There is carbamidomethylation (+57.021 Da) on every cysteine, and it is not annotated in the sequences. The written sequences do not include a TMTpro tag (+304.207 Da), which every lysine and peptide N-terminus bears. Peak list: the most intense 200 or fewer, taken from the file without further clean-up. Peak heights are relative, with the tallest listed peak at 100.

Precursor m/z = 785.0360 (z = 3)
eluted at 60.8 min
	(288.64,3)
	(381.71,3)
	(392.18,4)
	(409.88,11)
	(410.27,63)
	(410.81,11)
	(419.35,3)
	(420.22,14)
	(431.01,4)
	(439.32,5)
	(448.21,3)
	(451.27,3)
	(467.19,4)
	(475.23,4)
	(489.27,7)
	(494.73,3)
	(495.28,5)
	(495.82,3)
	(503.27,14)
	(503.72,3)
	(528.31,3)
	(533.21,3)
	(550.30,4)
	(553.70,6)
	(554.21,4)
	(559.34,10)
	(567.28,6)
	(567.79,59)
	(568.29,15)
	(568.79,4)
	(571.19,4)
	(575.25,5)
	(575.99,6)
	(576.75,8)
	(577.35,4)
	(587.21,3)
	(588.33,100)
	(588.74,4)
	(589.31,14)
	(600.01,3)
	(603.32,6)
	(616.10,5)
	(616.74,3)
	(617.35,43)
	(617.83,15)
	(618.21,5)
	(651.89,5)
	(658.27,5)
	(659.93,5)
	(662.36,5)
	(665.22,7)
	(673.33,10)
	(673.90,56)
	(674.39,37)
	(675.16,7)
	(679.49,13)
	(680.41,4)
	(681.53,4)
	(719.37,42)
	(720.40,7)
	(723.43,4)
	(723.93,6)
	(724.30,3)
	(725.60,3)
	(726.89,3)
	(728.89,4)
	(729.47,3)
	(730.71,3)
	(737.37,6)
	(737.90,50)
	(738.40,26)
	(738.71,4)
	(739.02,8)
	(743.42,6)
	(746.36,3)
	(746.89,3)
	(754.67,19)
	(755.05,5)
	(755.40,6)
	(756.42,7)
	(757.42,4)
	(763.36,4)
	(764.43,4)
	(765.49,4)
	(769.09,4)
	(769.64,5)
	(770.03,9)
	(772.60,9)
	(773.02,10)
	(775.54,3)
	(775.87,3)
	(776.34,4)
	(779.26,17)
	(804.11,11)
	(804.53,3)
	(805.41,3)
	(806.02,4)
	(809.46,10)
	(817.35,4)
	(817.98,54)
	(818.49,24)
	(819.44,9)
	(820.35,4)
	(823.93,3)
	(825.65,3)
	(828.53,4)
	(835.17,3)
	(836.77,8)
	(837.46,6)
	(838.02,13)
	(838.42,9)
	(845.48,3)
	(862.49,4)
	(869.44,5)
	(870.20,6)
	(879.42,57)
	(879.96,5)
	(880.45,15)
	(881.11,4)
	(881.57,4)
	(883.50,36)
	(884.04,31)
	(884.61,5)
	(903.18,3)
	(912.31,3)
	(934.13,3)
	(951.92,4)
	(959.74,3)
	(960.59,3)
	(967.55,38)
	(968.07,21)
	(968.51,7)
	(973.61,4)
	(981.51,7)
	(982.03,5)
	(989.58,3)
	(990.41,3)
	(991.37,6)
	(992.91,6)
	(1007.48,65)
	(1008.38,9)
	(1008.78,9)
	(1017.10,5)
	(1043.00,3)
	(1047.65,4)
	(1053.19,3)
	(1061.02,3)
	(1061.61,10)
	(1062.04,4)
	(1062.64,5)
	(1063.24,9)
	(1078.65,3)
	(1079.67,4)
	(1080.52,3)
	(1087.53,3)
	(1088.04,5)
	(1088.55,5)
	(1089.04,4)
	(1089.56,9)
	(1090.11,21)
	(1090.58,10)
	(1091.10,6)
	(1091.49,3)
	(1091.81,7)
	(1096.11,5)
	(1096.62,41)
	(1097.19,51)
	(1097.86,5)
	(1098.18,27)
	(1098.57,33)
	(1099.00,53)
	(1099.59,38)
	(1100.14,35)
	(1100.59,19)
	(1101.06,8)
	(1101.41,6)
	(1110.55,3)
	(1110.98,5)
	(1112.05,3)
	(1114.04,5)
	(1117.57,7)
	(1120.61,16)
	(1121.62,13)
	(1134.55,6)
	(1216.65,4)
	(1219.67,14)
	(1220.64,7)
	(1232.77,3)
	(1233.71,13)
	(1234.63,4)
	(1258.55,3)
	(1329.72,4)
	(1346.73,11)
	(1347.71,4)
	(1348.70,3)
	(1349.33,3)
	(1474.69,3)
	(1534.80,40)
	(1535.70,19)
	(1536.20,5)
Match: DRQDGEEVLQCMPVCGR
Confidence: 0.99
Elemental formula: C88[13C]7H158N28[15N]2O33S3
Calculated mass: 2352.0945 Da
Mass error: -3.5 ppm
Bond coverage: 12 of 16
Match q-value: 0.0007
From protein: Complement C1r subcomponent-like protein (C1RL, H9EXP2)
Neutral mass: 2352.086 Da
Assigned peaks: 392.18 = y3 | 410.27 = b4++ | 420.22 = b1 | 503.27 = b6++ | 559.34 = b2-NH3 | 567.79 = b7++ | 588.33 = y5 | 617.35 = b8++ | 673.90 = b9++ | 719.37 = y6 | 720.40 = y6 M+1 | 737.90 = b10++ | 779.26 = prec-H2O+++ | 817.98 = b11++ | 879.42 = y7 | 883.50 = b12++ | 967.55 = y16++ | 1007.48 = y8 | 1008.38 = y8 M+1 | 1061.61 = b15++ | 1090.11 = b16++ | 1120.61 = y9 | 1121.62 = y9 M+1 | 1134.55 = b7 | 1219.67 = y10 | 1220.64 = y10 M+1 | 1233.71 = b8 | 1234.63 = b8 M+1 | 1346.73 = b9 | 1347.71 = b9 M+1 | 1534.80 = y13 | 1535.70 = y13 M+1

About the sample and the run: The specimen is from Macaca mulatta. The digest was prepared with trypsin. The mass spectrometer was Orbitrap Fusion. Fragment masses are of low resolution, good to about 0.5 m/z.